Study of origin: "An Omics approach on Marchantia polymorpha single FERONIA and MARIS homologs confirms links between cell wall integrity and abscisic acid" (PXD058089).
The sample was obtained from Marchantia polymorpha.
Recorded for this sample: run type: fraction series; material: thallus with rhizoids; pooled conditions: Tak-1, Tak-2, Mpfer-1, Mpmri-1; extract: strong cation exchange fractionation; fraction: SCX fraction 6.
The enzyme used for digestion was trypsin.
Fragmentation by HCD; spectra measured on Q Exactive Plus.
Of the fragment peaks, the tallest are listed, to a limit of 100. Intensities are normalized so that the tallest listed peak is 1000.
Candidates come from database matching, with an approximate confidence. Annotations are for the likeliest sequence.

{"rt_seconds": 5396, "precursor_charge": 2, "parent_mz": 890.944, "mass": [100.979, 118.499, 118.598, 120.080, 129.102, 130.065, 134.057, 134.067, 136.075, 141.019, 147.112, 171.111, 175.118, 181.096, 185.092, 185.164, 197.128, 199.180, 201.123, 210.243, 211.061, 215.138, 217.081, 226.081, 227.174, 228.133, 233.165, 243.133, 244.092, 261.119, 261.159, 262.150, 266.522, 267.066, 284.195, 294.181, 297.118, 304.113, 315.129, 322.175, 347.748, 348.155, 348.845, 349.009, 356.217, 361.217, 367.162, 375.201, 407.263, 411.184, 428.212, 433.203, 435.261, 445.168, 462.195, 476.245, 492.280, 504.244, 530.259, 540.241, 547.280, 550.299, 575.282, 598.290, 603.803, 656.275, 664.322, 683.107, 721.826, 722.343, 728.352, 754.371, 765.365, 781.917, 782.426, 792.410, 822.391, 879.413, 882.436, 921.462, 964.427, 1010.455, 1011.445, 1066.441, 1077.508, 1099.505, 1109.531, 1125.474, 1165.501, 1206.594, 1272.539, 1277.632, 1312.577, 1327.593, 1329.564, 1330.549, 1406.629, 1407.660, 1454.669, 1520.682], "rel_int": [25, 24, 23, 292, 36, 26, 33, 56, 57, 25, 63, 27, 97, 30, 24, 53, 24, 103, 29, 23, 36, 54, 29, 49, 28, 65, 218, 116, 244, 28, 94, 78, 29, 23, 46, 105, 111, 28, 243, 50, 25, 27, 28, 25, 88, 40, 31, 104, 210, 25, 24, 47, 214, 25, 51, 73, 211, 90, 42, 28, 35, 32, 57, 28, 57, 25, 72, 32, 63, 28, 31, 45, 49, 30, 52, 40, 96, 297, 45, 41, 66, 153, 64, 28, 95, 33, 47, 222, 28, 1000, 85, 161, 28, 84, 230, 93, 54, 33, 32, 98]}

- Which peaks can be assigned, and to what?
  {"y10": 1206.594, "immonium F": 120.080, "NEA internal": 315.129, "b12-NH3": 1329.564, "a2": 233.165, "y11": 1277.632, "NEA-H2O internal": 297.118, "b3": 375.201, "y1": 175.118, "b2": 261.159, "b4": 504.244, "a4": 476.245, "b5": 575.282, "y10^2": 603.803, "y9": 1109.531, "prec-NH3^2": 882.436, "y7": 921.462, "y4": 550.299, "INEA internal": 428.212}

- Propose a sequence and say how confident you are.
  * FINEAPSTELEDFLR (secure, 99%)

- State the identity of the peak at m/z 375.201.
  m/z 375.201 represents b3, namely the first 3 residues (FIN), charge 1+.

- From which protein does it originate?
  non-specific serine/threonine protein kinase (AXG93_1626s1030, A0A176WAC8), residues 913 to 927.

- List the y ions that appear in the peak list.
  y1, y4, y7, y9, y10 and y11.

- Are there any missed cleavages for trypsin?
  It has none.